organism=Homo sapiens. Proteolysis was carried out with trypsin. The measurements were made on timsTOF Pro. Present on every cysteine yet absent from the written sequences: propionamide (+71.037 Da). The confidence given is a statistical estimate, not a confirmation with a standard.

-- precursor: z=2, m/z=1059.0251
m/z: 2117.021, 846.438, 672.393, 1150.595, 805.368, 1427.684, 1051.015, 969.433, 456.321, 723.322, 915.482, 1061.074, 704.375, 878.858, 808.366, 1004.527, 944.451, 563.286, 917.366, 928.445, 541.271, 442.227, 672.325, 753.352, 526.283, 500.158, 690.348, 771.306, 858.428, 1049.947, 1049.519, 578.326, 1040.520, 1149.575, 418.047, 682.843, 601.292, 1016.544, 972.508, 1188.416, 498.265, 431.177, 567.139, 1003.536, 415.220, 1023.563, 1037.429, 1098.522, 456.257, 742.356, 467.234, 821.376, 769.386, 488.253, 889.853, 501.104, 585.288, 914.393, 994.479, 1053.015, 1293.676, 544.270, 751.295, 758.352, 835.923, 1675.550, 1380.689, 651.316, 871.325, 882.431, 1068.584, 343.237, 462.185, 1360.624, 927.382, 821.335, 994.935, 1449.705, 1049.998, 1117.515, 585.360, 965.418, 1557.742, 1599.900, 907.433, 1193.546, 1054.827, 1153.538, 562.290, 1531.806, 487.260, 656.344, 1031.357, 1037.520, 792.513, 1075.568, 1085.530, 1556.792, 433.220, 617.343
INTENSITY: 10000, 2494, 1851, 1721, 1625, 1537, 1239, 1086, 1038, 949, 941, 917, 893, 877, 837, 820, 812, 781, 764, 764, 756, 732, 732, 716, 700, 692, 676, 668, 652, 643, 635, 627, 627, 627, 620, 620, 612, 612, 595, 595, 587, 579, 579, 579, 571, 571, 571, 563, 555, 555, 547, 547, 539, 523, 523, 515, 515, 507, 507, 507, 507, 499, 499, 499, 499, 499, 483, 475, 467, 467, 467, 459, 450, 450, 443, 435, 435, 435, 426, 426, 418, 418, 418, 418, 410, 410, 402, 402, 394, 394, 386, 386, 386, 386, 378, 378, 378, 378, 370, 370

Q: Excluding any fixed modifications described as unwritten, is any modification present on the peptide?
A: No, nothing to report.

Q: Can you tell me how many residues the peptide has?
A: 18 residues long.

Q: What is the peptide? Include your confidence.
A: VVDTFQDYFGVCSEPVIK - 0.99

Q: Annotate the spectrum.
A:
ion	m/z
parent	2117.021
y7	846.438
y6	672.393
b7	805.368
y12	1427.684
y4	456.321
b6-H2O	672.325
b6	690.348
y10	1149.575
b4	415.220
y13-H2O 2+	769.386
b5-H2O	544.270
parent-H2O 2+	1049.998
y5	585.360
b5	562.290